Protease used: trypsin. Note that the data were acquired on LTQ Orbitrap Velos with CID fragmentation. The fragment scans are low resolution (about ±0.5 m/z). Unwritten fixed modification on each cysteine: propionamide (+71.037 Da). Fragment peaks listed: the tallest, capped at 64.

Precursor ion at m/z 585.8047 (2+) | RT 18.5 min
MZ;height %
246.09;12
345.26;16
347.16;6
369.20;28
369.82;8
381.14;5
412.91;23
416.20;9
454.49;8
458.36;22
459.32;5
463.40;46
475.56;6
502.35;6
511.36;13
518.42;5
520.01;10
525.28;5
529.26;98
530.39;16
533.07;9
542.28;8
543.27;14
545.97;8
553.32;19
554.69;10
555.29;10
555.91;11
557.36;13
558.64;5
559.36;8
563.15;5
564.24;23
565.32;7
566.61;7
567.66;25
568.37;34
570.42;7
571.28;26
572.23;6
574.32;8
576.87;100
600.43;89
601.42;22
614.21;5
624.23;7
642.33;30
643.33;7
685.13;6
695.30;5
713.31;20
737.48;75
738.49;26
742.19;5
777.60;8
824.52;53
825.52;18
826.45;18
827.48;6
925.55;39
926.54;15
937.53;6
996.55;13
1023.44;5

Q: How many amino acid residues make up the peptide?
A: It contains 12 residues.

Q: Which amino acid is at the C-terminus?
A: R (arginine).

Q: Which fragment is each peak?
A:
y3 +VAR: 345.26
y4 +L: 458.36
y6 +AA: 600.43
y7 +H: 737.48
y7(2+): 369.20
y8 +S: 824.52
y8(2+): 412.91
y9 +T: 925.55
y11(2+) +GM: 557.36
b3 +GGM: 246.09
b4 +T: 347.16
b6 +SH: 571.28
b7 +A: 642.33
b8 +A: 713.31
b9 +L: 826.45
b11 +VA: 996.55
y5-18: 511.36
y10-18(2+): 520.01
b5-18: 416.20
b6-18: 553.32
b7-18: 624.23
b8-18: 695.30
a6: 543.27
y9(2+) or b10(2+): 463.40
y5 or y10(2+): 529.26
prec-18(2+): 576.87
y4 iso1: 459.32
b6 iso1: 572.23
y6 iso1: 601.42
b7 iso1: 643.33
y7 iso1: 738.49
y8 iso1: 825.52
b9 iso1: 827.48
y9 iso1: 926.54

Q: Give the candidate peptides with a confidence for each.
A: GGMTSHAALVAR
Estimated confidence: almost certain, 99%
Alternatives: none

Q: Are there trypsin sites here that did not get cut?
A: No site was missed.

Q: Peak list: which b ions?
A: b3, b4, b6, b7, b8, b9 and b11.